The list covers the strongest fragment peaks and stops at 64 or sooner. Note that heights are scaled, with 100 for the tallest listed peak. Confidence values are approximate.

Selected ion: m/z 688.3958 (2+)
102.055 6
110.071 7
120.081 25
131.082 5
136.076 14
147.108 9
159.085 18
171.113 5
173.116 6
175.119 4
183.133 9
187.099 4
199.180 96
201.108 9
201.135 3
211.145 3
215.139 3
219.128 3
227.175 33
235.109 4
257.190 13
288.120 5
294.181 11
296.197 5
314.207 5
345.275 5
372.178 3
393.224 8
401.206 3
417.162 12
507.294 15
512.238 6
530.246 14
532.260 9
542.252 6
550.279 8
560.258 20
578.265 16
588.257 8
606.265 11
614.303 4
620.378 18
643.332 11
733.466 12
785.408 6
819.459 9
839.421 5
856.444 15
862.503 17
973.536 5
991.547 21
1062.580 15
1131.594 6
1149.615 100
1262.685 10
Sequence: IISAEEILNVFK (high)
Modified residues: none
Theoretical neutral mass: 1374.7759 Da
Precursor error: +0.9 ppm
Matched intensity: 62%
Cleavages seen: 9 of 11
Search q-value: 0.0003
Order taken from the database: N9-V10, F11-K12
Labelled peaks:
102.055	immonium E
120.081	immonium F
199.180	a2
227.175	b2
288.120	int(SAE)
294.181	y2
296.197	b3-H2O
314.207	b3
372.178	int(EEI)
401.206	int(ISAE)
417.162	int(SAEE)
507.294	y4
620.378	y5
643.332	b6
733.466	y6
862.503	y7
973.536	y8-H2O
991.547	y8
1062.580	y9
1131.594	y10-H2O
1149.615	y10
1262.685	y11

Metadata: Proteins were digested with trypsin.